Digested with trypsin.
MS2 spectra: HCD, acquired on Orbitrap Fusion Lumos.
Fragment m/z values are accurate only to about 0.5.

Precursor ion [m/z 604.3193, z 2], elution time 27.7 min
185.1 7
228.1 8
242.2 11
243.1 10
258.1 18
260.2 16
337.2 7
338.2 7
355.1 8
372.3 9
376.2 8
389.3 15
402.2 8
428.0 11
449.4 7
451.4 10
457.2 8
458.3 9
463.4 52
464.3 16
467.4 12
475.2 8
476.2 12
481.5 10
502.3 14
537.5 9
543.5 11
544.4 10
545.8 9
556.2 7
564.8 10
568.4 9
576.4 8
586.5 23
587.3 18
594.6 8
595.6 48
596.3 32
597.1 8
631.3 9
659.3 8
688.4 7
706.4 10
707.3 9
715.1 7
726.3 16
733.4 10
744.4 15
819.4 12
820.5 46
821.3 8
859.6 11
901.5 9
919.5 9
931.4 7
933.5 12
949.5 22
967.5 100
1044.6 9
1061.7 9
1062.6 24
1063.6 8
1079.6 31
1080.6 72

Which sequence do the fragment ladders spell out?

Neutral precursor mass: 1206.624 Da, from m/z 604.3193 at charge 2+.

y series, C-terminal end first, starting from the mass of water plus a proton (19.018):
y? 389.3: +370.3 = an unresolved gap
y? 502.3: +113.0 = L/I
y? 631.3: +129.0 = E
y? 744.4: +113.1 = L/I
y? 859.6: +115.2 = D
y? 1079.6: +220.0 = a gap that could be G + Y
Remainder from the last y ion to MH+: 128.0 = K/Q

From the N-terminus, the b series, with one proton (1.007) as its origin:
b? 464.3: +463.3 = an unresolved gap
b? 706.4: +242.1 = a gap that could be E + L/I, or K/Q + N
b? 819.4: +113.0 = L/I
b? 933.5: +114.1 = N
b? 1061.7: +128.2 = K/Q
(MH+ - H2O) less the final b ion: 127.9 = K/Q

Result: (K/Q)<220.0>DLELN(K/Q)(K/Q), incomplete where a mass is shown. Leu and Ile weigh the same, so both are written L.

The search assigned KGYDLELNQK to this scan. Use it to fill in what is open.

220.0 = GY (calculated 220.085)
The whole peptide comes to 1206.624 Da, against 1206.624 measured.

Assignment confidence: 0.99
What each peak is: 389.3: y3, 502.3: y4, 631.3: y5, 744.4: y6, 859.6: y7, 1079.6: y9, 464.3: b4, 706.4: b6, 819.4: b7, 933.5: b8, 1061.7: b9, 1062.6: y9-NH3, 688.4: b6-H2O, 1044.6: b9-NH3, 595.6: parent-H2O²⁺, 1063.6: y9-NH3 iso1